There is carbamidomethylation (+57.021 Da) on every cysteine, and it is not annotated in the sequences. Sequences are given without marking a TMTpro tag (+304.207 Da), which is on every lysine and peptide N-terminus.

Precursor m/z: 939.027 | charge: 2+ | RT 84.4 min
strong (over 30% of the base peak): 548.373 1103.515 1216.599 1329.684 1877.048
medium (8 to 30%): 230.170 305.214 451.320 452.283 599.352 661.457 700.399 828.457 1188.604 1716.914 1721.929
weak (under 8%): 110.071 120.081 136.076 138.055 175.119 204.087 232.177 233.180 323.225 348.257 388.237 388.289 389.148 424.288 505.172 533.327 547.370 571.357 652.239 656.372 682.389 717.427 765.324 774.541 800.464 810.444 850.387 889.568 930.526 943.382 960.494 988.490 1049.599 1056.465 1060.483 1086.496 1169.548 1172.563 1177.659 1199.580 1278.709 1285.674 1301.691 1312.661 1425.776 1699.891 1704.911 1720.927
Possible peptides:
1. FFTQCDILPK (very strong, 99%)
Modified residues: only the fixed ones; Chemical formula: C75[13C]14H139N15[15N]4O22S; Theoretical neutral mass: 1876.0414 Da; Neutral mass: 1876.039 Da
Fragment ions: 120.081 immonium F, 305.214 cleaved tag, 389.148 internal-CDI, 424.288 a1, 451.320 y1, 452.283 b1, 505.172 internal-TQCD, 548.373 y2, 571.357 a2, 599.352 b2, 661.457 y3, 682.389 b3-H2O, 700.399 b3, 774.541 y4, 800.464 a4, 810.444 b4-H2O, 828.457 b4, 889.568 y5, 960.494 a5, 988.490 b5, 1049.599 y6, 1086.496 b6-NH3, 1103.515 b6, 1177.659 y7, 1188.604 a7, 1199.580 b7-NH3, 1216.599 b7, 1278.709 y8, 1301.691 a8, 1312.661 b8-NH3, 1329.684 b8, 1425.776 y9, 1877.048 precursor

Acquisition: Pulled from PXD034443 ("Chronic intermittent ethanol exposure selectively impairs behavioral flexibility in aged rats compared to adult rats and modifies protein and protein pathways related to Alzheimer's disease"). The sample material stems from Rattus norvegicus. Recorded for this sample: material: hippocampus; time: young adult (8 weeks old at start); tmt mix: ethanol gavage and water gavage rats; fraction: 16. For digestion, trypsin was used. Spectrometer: Q Exactive HF.